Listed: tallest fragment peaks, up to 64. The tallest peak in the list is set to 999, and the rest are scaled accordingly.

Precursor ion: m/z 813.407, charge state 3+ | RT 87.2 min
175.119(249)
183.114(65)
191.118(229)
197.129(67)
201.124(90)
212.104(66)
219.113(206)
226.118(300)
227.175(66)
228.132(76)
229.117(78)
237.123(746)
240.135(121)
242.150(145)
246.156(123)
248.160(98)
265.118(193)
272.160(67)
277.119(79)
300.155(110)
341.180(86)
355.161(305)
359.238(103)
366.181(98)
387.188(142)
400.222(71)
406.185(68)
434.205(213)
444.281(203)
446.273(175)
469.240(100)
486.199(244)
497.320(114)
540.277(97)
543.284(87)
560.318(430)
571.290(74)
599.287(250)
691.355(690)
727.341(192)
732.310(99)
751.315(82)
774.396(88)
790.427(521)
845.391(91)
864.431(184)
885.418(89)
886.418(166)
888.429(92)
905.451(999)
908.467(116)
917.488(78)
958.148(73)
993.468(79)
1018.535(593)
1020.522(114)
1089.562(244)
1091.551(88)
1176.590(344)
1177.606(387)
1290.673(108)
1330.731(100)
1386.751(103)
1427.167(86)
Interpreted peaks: 905.451 = y8, 237.123 = a2, 691.355 = y6, 1018.535 = y9, 790.427 = y7, 560.318 = y5, 355.161 = int. PQE, 226.118 = int. PQ, 599.287 = int. PQEMI, 175.119 = y1, 1089.562 = y10, 486.199 = int. PQEM, 265.118 = b2, 727.341 = int. PQEMIQ, 446.273 = y4, 242.150 = int. IQ, 387.188 = int. SAID, 246.156 = y2, 300.155 = int. AID, 359.238 = y3, 732.310 = b6-H2O, 888.429 = y8-NH3, 845.391 = b7-H2O, 201.124 = int. IS, 543.284 = y5-NH3, 229.117 = int. ID, 400.222 = int. IQTG, 272.160 = int. TGI, 183.114 = int. IS-H2O
Candidate: TYPQEMIQTGISAIDVMNSIAR (confidence 0.99)
Molecular formula: C104H172N28O35S2; Calculated mass: 2437.1981 Da; Protein match: V-type proton ATPase subunit B isoform X1 (LOC103514746, A0A3Q0J4U1)

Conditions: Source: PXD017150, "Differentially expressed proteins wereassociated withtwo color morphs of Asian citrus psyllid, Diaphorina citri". Sampled organism(s): Diaphorina citri. Digestion enzyme: trypsin. Spectrometer: Q Exactive.